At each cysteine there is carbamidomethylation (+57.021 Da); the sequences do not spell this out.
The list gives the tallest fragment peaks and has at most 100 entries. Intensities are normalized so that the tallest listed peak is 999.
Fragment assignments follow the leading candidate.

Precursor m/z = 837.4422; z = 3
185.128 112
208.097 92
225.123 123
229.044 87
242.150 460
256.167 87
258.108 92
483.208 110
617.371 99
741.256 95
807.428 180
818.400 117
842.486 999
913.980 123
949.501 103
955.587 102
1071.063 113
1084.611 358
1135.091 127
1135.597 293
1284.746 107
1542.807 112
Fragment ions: 842.49 (y7); 242.15 (b2); 1084.61 (y9); 1135.60 (y20^2 M+1); 807.43 (y14^2); 1135.09 (y20^2); 225.12 (b2-17); 913.98 (y16^2); 1542.81 (y13); 185.13 (internal-LA); 483.21 (b4-17); 949.50 (y17^2); 617.37 (y5); 258.11 (internal-QE)
Top candidate: IQEELANVAEESIEIPQKVQSR 90%
Molecular formula: C107H180N30O39 | Theoretical neutral mass: 2509.3024 Da | Intensity explained: 80% | Precursor neutral mass: 2509.305 Da | Order not fixed by the main ion series: I1-Q2, E3-L5, N7-V8, E10-I13, E14-I15, P16-Q17, K18-R22

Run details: The sample was obtained from Caenorhabditis elegans. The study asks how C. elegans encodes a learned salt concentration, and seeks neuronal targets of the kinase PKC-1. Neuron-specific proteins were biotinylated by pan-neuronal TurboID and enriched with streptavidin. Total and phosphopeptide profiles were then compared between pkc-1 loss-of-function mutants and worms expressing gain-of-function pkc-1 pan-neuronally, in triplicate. The peptides result from digestion with trypsin. MS/MS on Q Exactive HF, fragmentation by HCD.